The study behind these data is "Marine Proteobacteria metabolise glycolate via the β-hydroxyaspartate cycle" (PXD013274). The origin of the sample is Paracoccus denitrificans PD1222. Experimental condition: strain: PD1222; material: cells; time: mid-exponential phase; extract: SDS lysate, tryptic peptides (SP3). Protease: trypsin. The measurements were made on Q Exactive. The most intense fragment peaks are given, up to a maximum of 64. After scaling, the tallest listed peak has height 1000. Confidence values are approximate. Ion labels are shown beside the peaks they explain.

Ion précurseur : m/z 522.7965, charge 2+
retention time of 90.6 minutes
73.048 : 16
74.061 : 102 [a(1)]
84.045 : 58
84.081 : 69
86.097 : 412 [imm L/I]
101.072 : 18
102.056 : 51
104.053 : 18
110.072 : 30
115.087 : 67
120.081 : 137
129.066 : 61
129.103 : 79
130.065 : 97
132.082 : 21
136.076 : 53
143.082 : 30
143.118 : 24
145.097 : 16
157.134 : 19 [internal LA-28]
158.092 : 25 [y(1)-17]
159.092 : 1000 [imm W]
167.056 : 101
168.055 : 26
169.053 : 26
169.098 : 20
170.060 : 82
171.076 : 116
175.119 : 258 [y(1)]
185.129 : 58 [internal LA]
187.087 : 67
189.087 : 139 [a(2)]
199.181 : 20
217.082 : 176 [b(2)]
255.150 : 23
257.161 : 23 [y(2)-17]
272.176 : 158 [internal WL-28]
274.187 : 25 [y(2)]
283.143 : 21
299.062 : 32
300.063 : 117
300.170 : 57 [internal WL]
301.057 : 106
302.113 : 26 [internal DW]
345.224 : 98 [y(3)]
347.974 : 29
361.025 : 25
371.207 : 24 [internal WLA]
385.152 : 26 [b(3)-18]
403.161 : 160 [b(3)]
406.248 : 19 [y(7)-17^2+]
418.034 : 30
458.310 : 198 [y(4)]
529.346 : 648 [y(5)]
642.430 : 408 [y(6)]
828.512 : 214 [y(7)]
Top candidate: TDWLALAVR
Probability: 99%
Could also be: -
Molecular formula: C48H77N13O13
Theoretical neutral mass: 1043.5764 Da
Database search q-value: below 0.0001
Protein match: Glycosyltransferase family 29 (Sialyltransferase) (Pden_2774, A1B5R4)
Protein positions: 79-87
Taxon: Paracoccus denitrificans